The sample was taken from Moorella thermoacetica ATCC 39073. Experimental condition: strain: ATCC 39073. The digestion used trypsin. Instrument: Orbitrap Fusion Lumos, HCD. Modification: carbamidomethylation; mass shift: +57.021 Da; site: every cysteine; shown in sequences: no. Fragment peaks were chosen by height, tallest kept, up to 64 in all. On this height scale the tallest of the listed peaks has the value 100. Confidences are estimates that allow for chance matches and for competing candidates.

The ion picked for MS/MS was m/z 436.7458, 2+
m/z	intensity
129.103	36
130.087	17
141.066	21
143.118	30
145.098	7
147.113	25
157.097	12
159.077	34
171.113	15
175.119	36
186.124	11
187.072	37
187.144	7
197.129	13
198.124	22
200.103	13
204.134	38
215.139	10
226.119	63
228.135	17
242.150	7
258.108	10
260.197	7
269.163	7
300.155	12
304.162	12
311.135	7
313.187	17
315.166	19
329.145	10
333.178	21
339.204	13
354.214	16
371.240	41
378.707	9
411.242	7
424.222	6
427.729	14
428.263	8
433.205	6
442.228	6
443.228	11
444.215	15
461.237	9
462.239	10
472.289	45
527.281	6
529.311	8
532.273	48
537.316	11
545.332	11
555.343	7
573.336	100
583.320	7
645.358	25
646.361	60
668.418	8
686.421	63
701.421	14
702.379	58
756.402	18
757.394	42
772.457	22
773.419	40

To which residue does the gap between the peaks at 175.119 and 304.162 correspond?
The distance between the peaks is 129.043, which fits the residue mass of glutamate (E), 129.043.

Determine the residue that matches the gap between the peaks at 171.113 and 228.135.
The separation is 57.022, consistent with glycine (G) at residue mass 57.021.

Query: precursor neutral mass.
Subtract 1.00728 from the m/z and multiply the result by 2: 871.477 Da.

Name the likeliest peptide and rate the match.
{"VAGIVEER": "99%"}

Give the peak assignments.
y(1): 175.119
y(2): 304.162
y(3): 433.205
y(4): 532.273
y(5): 645.358
y(6): 702.379
y(7): 773.419
b(2): 171.113
b(3): 228.135
a(2): 143.118
AGI internal: 242.150

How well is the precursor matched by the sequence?
theoretical_mz=436.7454; error=+0.8 ppm.

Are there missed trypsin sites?
It has none.